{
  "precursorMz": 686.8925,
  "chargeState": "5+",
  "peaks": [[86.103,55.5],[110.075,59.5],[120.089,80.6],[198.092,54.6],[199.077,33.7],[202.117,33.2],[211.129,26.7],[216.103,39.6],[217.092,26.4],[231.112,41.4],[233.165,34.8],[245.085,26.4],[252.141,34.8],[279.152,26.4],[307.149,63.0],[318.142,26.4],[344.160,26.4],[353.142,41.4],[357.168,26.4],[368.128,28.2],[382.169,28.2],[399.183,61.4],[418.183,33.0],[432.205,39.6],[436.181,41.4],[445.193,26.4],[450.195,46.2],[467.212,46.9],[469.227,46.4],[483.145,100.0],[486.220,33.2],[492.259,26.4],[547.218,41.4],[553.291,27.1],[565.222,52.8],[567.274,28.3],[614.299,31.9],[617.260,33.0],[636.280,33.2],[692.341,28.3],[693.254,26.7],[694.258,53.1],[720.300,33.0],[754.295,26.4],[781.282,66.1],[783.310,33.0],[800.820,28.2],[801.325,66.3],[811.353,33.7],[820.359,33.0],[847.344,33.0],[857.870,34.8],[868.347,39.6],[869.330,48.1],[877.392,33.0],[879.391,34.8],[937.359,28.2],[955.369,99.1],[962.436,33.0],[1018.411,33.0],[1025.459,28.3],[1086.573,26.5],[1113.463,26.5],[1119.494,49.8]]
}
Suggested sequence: QSVTSFPDADAFHHQVHDDDLLSSSEEEC(+57.02)K, 60%
Measured neutral mass: 3429.426 Da
Labelled peaks: 307.149 = y2, 399.183 = b4-NH3, 418.183 = y3-H2O, 436.181 = y3, 483.145 = HDDD internal, 486.220 = b5-NH3, 547.218 = y4-H2O, 565.222 = y4, 617.260 = PDADAF internal, 694.258 = y5, 868.347 = y7, 937.359 = y8-H2O, 955.369 = y8, 1119.494 = b11

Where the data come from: organism=Homo sapiens. Proteolysis: trypsin. Instrument | TripleTOF 5600.